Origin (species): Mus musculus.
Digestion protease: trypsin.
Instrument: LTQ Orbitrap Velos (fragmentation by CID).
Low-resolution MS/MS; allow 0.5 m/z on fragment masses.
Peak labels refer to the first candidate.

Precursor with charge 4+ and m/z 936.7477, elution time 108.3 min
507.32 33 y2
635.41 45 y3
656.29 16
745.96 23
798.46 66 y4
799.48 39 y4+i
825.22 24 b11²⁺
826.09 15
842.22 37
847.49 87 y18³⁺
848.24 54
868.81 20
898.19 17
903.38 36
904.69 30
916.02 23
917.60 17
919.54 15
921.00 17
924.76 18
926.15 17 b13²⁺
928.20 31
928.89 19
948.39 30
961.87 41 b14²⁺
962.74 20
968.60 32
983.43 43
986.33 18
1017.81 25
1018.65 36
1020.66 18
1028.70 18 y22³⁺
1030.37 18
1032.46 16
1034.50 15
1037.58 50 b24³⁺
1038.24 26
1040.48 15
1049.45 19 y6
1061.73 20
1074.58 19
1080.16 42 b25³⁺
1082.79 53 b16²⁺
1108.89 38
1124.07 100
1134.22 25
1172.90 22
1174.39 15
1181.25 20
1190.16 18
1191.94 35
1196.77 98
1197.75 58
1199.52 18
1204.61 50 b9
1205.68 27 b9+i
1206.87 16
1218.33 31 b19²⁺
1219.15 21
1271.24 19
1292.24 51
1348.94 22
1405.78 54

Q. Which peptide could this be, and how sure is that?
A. (+229.16)-SSSGLLEWDSK(+229.16)SDALETLGFLNHYQMK(+229.16) [very strong]

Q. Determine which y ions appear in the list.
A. y2, y3, y4, y6, y18 and y22.

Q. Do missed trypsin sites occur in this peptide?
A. Yes, 1; the enzyme did not cut after K11.

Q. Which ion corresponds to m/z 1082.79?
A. The peak at m/z 1082.79 comes from b16²⁺, that is, the first 16 residues (SSSGLLEWDSKSDALE), charge 2+.

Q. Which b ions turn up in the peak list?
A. b9, b11, b13, b14, b16, b19, b24 and b25.